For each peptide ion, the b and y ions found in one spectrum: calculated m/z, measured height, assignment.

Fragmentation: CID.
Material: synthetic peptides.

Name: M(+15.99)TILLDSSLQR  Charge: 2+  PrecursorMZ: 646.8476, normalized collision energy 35
249.090	24	b2
303.178	7	y2
362.174	37	b3
416.262	15	y3
475.258	34	b4
503.294	34	y4
573.330	5	y10++
588.343	29	b5
590.326	44	y5
703.370	32	b6
705.353	93	y6
790.401	15	b7
818.437	78	y7
877.434	10	b8
931.521	100	y8
990.518	5	b9
1044.605	27	y9
1118.576	7	b10

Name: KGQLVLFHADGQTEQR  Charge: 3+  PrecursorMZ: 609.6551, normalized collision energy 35
186.124	1	b2
303.178	25	y2
427.266	3	b4
432.220	4	y3
452.710	1	y8++
462.277	48	b8++
497.795	16	b9++
521.239	27	y9++
526.335	7	b5
533.268	11	y4
555.309	21	b10++
583.819	4	b11++
594.773	12	y10++
639.419	9	b6
647.849	11	b12++
651.315	9	y11++
661.326	4	y5
698.373	4	b13++
700.849	19	y12++
718.348	38	y6
757.392	18	y13++
762.894	28	b14++
786.487	38	b7
821.421	9	y14++
826.923	5	b15++
833.375	47	y7
849.932	100	y15++
904.412	50	y8
923.546	5	b8
1041.471	8	y9
1188.539	3	y10
1301.623	2	y11

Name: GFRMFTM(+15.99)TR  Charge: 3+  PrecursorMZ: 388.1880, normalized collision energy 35
175.119	18	y1
205.097	9	b2
262.628	36	y4++
276.167	36	y2
320.157	36	b5++
361.198	100	b3
370.681	82	b6++
423.202	82	y3
444.199	18	b7++
479.733	91	y7++
492.239	9	b4
524.250	91	y4
639.307	18	b5
671.318	9	y5

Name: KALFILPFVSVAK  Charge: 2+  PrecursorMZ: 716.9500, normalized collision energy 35
218.150	2	y2
313.223	9	b3
317.218	1	y3
374.224	5	y7++
404.250	6	y4
460.292	21	b4
487.308	3	y9++
503.319	3	y5
558.844	3	b10++
573.376	40	b5
608.379	1	b11++
643.897	2	b12++
650.387	2	y6
686.460	58	b6
747.440	100	y7
783.513	2	b7
860.524	88	y8
930.581	2	b8
973.608	62	y9
1029.650	9	b9
1116.682	5	b10
1120.677	51	y10
1215.750	9	b11
1233.760	32	y11
1286.787	12	b12
1304.798	36	y12

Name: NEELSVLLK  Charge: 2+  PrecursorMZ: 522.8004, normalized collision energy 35
244.093	33	b2
260.197	10	y2
373.135	35	b3
401.258	11	y7++
465.779	7	y8++
472.349	10	y4
486.219	15	b4
559.381	33	y5
573.251	4	b5
672.465	47	y6
785.404	5	b7
801.508	100	y7
898.488	5	b8
930.551	4	y8

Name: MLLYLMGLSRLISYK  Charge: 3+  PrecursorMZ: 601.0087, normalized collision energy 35
245.132	10	b2
358.216	5	b3
390.242	1	y6++
518.811	3	y9++
521.279	2	b4
584.331	5	y10++
634.363	2	b5
640.873	11	y11++
722.405	31	y12++
779.477	100	y6
835.489	20	y14++

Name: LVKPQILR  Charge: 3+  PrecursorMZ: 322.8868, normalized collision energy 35
213.160	8	b2
288.203	3	y2
313.703	3	y5++
377.750	100	y6++
401.287	2	y3
427.285	82	y7++
626.398	7	y5

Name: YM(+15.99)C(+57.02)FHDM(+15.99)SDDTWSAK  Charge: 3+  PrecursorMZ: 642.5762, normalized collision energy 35
305.182	2	y3
311.106	7	b2
435.649	4	b6++
471.137	2	b3
491.261	3	y4
509.167	3	b7++
552.683	2	b8++
586.232	2	y10++
592.309	9	y5
610.196	6	b9++
618.205	2	b4
654.762	9	y11++
667.710	4	b10++
707.336	8	y6
718.234	2	b11++
728.296	12	y12++
755.264	5	b5
808.311	100	y13++
822.363	5	y7
881.829	32	y14++
909.395	8	y8
1056.430	3	y9
1171.457	2	y10

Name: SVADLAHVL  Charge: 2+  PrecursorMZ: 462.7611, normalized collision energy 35
187.108	92	b2
231.170	5	y2
258.145	20	b3
368.229	25	y3
369.711	18	y7++
373.172	12	b4
397.214	15	b8++
419.245	2	y8++
439.266	70	y4
486.256	25	b5
552.350	27	y5
557.293	10	b6
667.377	55	y6
694.352	15	b7
738.414	100	y7
793.420	22	b8

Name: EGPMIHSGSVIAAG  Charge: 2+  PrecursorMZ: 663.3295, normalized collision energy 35
218.114	3	y3
331.198	4	y4
399.709	3	y9++
498.234	15	b10++
517.298	1	y6
528.249	4	b5
554.776	20	b11++
570.298	6	y12++
574.320	1	y7
590.295	87	b12++
598.808	3	y13++
625.814	100	b13++
752.340	1	b7
798.410	5	y9
809.361	1	b8
896.393	2	b9
911.495	1	y10
995.461	12	b10
1108.546	20	b11
1179.583	3	b12

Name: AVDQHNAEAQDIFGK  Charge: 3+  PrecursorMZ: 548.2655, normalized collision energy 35
171.113	5	b2
204.134	3	y2
286.140	2	b3
351.203	7	y3
354.190	5	y6++
368.672	4	b7++
389.708	6	y7++
433.194	17	b8++
454.230	1	y8++
464.287	7	y4
468.712	14	b9++
489.748	2	y9++
532.741	9	b10++
579.314	18	y5
590.255	10	b11++
615.299	7	y11++
646.797	4	b12++
665.300	2	b6
679.328	6	y12++
707.372	18	y6
720.331	7	b13++
736.337	4	b7
736.842	100	y13++
748.842	1	b14++
778.409	24	y7
786.376	4	y14++
865.380	7	b8
907.452	5	y8
936.417	3	b9